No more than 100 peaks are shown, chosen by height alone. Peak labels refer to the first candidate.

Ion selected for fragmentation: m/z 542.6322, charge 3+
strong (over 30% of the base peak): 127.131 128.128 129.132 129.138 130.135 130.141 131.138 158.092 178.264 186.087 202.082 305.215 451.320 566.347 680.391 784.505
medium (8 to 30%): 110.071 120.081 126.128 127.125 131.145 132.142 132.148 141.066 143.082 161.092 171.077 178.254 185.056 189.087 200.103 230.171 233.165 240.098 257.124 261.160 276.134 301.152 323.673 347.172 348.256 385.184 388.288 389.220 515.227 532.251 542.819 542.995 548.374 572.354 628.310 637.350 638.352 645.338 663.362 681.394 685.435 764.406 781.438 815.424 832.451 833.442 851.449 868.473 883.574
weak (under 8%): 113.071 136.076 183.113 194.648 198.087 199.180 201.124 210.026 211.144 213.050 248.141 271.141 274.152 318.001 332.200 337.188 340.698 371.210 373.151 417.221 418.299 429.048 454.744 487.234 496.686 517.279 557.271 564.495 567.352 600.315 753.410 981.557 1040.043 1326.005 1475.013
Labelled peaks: 120.081 imm F | 126.128 tag reporter | 127.125 tag reporter | 127.131 tag reporter | 128.128 tag reporter | 129.132 tag reporter | 129.138 tag reporter | 130.135 tag reporter | 130.141 tag reporter | 131.138 tag reporter | 131.145 tag reporter | 132.142 tag reporter | 132.148 tag reporter | 158.092 a2 | 186.087 b2 | 240.098 b3-NH3 | 257.124 b3 | 271.141 int AAQ | 305.215 whole tag | 340.698 y3 2+ | 347.172 int AQF | 385.184 b4 | 389.220 int QFL | 451.320 y1 | 515.227 b5-NH3 | 532.251 b5 | 566.347 y2 | 567.352 y2 13C | 628.310 b6-NH3 | 645.338 b6 | 663.362 y3-NH3 | 680.391 y3 | 681.394 y3 13C | 764.406 y4-NH3 | 781.438 y4 | 851.449 y5-NH3 | 868.473 y5 | 981.557 y6
Potential peptides:
1. NAAQFLLSTNDK[+304.2071]: 99%
Mods: a TMTpro tag on K12 | Chemical formula: C65[13C]7H117N17[15N]2O23 | Calculated mass: 1624.8745 Da | Error: +0.2 ppm | Intensity explained: 58% | Source protein: Serine/threonine-protein phosphatase 2A 55 kDa regulatory subunit B alpha isoform (Ppp2r2a, Q6P1F6) | Organism: Mus musculus | Neutral mass: 1624.875 Da

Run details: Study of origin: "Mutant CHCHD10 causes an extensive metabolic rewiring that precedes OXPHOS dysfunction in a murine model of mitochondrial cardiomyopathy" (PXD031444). The sample was prepared from Mus musculus. Proteolysis was carried out with trypsin. For these measurements the instrument was Orbitrap Fusion Lumos and fragmentation was done by HCD.